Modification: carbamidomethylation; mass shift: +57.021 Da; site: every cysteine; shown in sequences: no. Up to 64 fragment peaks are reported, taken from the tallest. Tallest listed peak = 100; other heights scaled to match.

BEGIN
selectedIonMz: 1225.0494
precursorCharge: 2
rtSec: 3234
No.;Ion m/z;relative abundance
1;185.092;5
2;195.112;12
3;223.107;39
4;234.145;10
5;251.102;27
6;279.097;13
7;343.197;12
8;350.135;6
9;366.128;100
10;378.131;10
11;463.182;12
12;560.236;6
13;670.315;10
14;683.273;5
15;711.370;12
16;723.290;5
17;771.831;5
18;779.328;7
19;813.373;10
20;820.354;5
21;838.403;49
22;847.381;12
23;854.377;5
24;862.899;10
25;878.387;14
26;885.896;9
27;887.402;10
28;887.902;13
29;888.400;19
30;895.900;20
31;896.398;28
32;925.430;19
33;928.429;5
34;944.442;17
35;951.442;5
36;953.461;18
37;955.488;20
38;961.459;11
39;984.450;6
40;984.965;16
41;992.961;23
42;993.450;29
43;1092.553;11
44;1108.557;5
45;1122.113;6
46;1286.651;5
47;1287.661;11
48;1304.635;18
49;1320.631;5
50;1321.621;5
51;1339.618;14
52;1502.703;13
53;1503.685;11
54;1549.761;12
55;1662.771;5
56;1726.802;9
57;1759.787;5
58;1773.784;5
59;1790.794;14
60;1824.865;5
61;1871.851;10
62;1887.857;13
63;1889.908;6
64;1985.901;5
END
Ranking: {"SYDVPPPPM[Dioxidation]EPDHPFYSNISK": "fairly confident"}
Modified residues: dioxidation on M9
Monoisotopic mass: 2448.0944 Da
Error: -4.1 ppm
Cleavages seen: 11 of 20
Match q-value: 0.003
Order taken from the database: S1-Y2, P8-E10, P11-D12, P14-F15, Y16-I19, S20-K21
Matched peaks: 195.11 is internal PP, 223.11 is a2, 234.15 is y2, 251.10 is b2, 279.10 is internal YD, 366.13 is b3, 711.37 is y6, 847.38 is y14^2+, 887.40 is y15-NH3^2+, 887.90 is y15-NH3^2+ 13C, 888.40 is y15-NH3^2+ 13C2, 895.90 is y15^2+, 896.40 is y15^2+ 13C, 944.44 is y16^2+, 955.49 is y8, 984.45 is y17-NH3^2+, 992.96 is y17^2+, 1092.55 is y9, 1304.64 is y11, 1773.78 is y15-NH3, 1790.79 is y15, 1887.86 is y16

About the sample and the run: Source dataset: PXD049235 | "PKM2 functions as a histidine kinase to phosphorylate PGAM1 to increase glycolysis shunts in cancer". The material is from Homo sapiens. Conditions of this sample: strain: A549; material: cells; extract: PGAM1 immunoprecipitate, in-gel digest. The digest was prepared with trypsin. Measured on Q Exactive HF (HCD).